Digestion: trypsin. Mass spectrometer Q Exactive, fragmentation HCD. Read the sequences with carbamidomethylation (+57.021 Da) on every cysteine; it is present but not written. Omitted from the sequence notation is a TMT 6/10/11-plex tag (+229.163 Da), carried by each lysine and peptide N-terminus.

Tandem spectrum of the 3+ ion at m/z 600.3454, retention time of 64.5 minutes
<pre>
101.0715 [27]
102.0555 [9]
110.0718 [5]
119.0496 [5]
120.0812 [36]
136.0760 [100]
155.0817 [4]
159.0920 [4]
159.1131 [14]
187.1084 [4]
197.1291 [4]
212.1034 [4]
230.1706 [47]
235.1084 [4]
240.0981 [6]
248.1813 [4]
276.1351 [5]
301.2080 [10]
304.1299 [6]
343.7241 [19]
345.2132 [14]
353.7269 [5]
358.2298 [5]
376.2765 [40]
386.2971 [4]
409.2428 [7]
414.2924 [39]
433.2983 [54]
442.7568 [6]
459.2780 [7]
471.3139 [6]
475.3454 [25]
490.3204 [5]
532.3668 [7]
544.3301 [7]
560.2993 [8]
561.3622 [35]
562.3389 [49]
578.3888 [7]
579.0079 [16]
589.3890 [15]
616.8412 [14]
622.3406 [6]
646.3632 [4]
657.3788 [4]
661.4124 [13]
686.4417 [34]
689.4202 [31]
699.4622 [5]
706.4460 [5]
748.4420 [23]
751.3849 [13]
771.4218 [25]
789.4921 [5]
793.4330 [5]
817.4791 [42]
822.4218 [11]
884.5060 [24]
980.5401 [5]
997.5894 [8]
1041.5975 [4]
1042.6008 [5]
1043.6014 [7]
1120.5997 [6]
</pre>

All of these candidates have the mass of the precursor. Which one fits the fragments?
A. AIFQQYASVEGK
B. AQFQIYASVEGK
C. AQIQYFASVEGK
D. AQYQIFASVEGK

Choice A, AIFQQYASVEGK. b and y ions matched to peaks: 11 for A, 8 for B, 7 for C and 7 for D.

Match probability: 99%
Marked peaks: 136.0760 -> imm. Y; 433.2983 -> y2; 562.3389 -> y3; 230.1706 -> cleaved tag; 817.4791 -> b5; 376.2765 -> y1; 414.2924 -> b2; 120.0812 -> imm. F; 561.3622 -> b3; 689.4202 -> b4; 101.0715 -> imm. Q; 748.4420 -> y5; 159.1131 -> int. SV-CO; 661.4124 -> y4; 301.2080 -> b1; 102.0555 -> imm. E; 544.3301 -> y3-H2O; 1120.5997 -> b8-H2O; 980.5401 -> b6; 276.1351 -> int. FQ; 187.1084 -> int. SV; 386.2971 -> a2; 235.1084 -> int. YA